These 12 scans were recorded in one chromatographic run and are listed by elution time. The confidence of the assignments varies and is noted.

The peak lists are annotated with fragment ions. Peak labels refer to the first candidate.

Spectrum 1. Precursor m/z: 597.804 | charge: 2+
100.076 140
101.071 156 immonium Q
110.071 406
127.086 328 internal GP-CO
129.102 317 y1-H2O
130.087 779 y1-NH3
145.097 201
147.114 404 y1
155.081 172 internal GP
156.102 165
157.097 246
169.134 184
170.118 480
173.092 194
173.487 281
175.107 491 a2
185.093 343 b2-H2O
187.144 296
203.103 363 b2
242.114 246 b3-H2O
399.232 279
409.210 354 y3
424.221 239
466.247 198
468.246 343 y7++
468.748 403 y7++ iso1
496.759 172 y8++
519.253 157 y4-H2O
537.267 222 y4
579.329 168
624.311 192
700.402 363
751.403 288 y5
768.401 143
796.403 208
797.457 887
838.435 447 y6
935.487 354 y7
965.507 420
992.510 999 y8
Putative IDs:
  TTGPSK(+86.04)QFDK	90%
Theoretical neutral mass: 1193.5928 Da
Cleavages seen: 7 of 9
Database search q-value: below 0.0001

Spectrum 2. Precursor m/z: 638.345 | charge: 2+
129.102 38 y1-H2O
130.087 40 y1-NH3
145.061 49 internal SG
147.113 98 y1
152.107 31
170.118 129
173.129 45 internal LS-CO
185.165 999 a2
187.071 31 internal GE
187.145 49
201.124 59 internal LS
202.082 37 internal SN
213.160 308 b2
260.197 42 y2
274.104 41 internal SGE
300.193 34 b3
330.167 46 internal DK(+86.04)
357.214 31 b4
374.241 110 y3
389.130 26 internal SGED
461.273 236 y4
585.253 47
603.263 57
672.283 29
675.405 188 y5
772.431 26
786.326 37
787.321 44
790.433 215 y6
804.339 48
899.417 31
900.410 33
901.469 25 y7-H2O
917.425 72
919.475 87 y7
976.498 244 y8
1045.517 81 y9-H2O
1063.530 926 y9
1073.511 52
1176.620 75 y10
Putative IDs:
  VLSGEDK(+86.04)SNIK	90%
Theoretical neutral mass: 1274.6718 Da
Cleavages seen: 10 of 10
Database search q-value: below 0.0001

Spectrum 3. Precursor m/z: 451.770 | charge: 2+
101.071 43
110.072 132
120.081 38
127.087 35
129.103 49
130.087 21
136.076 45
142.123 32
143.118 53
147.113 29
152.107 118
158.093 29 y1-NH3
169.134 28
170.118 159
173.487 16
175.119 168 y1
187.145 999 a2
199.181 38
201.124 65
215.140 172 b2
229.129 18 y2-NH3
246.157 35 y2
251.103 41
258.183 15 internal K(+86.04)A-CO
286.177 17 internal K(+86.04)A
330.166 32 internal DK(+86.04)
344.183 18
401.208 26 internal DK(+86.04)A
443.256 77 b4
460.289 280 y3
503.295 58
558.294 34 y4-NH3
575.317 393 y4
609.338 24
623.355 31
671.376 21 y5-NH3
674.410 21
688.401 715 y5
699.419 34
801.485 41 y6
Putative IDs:
  TLIDK(+86.04)AR	90%
Theoretical neutral mass: 901.5233 Da
Cleavages seen: 6 of 6
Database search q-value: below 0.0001

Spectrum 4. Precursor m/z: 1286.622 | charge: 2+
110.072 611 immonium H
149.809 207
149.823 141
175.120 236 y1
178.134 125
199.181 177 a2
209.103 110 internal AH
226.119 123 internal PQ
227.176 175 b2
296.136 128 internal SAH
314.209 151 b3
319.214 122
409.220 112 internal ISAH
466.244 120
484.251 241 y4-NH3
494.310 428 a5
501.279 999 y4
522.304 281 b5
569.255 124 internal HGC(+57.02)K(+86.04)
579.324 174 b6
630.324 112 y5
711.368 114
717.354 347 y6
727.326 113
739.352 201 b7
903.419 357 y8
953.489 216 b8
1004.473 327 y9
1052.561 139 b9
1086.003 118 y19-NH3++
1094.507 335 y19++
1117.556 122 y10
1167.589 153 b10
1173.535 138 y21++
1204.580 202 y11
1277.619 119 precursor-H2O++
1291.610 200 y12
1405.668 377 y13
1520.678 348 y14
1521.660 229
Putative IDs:
  IISAHGC(+57.02)K(+86.04)VDNSSLTGESEPQTR	90%
Theoretical neutral mass: 2571.2235 Da
Cleavages seen: 18 of 22
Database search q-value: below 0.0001

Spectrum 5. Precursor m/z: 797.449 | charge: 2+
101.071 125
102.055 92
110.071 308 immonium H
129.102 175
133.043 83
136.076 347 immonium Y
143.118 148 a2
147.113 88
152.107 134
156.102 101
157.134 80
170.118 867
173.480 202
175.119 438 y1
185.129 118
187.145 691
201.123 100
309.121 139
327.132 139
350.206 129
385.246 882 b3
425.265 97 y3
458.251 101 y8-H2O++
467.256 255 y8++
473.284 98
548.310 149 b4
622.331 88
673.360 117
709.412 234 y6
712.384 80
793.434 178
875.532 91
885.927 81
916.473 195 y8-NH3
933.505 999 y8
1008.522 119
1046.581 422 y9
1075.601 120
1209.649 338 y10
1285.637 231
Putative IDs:
  GLK(+86.04)YIHSANVLHR	90%
Theoretical neutral mass: 1592.8787 Da
Cleavages seen: 6 of 12
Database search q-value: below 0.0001

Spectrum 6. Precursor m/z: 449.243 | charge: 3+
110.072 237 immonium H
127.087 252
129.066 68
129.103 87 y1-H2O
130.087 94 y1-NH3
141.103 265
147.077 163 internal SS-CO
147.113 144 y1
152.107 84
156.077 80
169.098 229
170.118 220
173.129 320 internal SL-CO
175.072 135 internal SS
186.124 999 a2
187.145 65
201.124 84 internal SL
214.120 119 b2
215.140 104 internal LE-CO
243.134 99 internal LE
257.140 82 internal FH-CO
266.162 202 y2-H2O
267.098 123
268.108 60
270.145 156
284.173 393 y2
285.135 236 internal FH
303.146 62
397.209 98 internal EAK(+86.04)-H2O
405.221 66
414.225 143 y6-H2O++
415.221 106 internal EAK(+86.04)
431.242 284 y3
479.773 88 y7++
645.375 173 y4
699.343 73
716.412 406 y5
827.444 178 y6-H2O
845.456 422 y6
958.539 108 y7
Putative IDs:
  NVSSLEAK(+86.04)FHK	90%
Theoretical neutral mass: 1344.7038 Da
Cleavages seen: 8 of 10
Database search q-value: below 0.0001

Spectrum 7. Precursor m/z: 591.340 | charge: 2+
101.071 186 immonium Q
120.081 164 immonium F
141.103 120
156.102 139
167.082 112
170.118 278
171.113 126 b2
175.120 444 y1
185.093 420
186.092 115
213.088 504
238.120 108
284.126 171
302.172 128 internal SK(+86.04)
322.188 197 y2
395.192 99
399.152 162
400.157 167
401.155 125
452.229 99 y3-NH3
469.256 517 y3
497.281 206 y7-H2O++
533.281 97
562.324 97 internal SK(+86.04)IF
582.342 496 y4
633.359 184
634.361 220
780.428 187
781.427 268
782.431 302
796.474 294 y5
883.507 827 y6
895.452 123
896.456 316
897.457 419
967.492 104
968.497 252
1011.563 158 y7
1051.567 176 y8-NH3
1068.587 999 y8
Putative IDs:
  IGQSK(+86.04)IFFR	90%
Theoretical neutral mass: 1180.6604 Da
Cleavages seen: 8 of 8
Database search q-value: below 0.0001

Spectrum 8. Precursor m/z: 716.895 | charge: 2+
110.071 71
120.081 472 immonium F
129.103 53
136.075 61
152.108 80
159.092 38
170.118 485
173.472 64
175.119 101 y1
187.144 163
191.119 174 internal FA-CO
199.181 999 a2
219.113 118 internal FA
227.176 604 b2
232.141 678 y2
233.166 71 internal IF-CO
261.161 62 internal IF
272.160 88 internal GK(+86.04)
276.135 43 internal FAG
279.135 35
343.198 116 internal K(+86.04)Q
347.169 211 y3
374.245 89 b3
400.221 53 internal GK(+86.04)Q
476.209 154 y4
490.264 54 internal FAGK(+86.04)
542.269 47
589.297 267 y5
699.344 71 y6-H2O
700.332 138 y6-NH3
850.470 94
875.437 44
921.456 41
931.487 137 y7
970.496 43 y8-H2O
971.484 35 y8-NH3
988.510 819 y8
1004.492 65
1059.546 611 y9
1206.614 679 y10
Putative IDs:
  LIFAGK(+86.04)QLEDGR	90%
Theoretical neutral mass: 1431.7722 Da
Cleavages seen: 9 of 11
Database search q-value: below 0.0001

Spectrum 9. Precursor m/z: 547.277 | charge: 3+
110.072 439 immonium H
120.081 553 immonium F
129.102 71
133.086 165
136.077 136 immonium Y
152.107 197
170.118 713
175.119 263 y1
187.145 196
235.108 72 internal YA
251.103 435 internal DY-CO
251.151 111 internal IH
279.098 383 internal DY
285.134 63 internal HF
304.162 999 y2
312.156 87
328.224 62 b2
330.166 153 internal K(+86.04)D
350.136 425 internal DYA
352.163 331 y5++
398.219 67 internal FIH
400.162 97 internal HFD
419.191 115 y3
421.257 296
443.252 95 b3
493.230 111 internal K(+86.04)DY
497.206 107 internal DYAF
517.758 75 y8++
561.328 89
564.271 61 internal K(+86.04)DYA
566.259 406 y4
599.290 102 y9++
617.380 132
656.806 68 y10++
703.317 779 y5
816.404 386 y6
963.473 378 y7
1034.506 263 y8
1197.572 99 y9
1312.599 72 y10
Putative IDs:
  LK(+86.04)DYAFIHFDER	90%
Theoretical neutral mass: 1638.8042 Da
Cleavages seen: 10 of 11
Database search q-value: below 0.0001

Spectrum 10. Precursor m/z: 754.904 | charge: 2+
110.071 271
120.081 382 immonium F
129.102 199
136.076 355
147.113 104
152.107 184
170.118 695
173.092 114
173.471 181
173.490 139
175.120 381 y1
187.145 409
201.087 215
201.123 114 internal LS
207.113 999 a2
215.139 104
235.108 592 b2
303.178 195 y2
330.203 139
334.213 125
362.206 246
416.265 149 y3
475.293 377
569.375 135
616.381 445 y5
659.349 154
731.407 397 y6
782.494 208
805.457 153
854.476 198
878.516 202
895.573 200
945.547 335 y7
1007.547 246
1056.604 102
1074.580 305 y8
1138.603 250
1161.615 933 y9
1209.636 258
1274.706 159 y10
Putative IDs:
  SFLSEK(+86.04)DSLLQR	90%
Theoretical neutral mass: 1507.7882 Da
Cleavages seen: 9 of 11
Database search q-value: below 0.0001

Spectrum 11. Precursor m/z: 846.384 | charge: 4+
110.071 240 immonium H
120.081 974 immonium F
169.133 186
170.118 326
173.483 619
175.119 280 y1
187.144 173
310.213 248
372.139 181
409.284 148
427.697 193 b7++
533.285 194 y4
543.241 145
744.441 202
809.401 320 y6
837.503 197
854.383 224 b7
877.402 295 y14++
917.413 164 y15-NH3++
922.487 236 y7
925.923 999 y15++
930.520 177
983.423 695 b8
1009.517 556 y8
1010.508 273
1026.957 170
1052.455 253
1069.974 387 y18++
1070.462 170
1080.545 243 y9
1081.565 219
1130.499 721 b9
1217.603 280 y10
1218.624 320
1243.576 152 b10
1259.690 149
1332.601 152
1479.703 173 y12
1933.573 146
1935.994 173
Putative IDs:
  AQK(+86.04)HGMDEFISSNPC(+57.02)NFDHASLFEMVQR picked at isotope +1	60%
  AQK(+86.04)HGMDEFISSN(+0.98)PC(+57.02)NFDHASLFEMVQR	30%

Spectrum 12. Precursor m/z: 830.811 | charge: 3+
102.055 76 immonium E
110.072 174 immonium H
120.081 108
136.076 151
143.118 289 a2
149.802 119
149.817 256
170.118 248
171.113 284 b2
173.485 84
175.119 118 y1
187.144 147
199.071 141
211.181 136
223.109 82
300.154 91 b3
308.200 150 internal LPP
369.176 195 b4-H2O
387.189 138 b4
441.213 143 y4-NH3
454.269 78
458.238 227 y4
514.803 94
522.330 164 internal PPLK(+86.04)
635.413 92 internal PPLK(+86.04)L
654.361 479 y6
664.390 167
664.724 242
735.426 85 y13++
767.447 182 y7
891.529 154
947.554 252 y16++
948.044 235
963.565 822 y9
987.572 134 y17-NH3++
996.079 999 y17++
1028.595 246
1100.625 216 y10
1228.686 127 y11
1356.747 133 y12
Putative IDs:
  GLESLPPLK(+86.04)LQQHPVLPVPGER	90%
Theoretical neutral mass: 2489.4006 Da
Cleavages seen: 14 of 21
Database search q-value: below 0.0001

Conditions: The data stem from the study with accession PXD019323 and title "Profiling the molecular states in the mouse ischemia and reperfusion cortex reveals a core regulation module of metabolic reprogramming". Species: Mus musculus. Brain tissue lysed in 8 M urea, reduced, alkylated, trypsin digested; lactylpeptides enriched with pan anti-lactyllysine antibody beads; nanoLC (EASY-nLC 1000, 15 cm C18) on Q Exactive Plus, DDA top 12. The digest was prepared with trypsin. Acquisition details: instrument Q Exactive Plus, fragmentation HCD.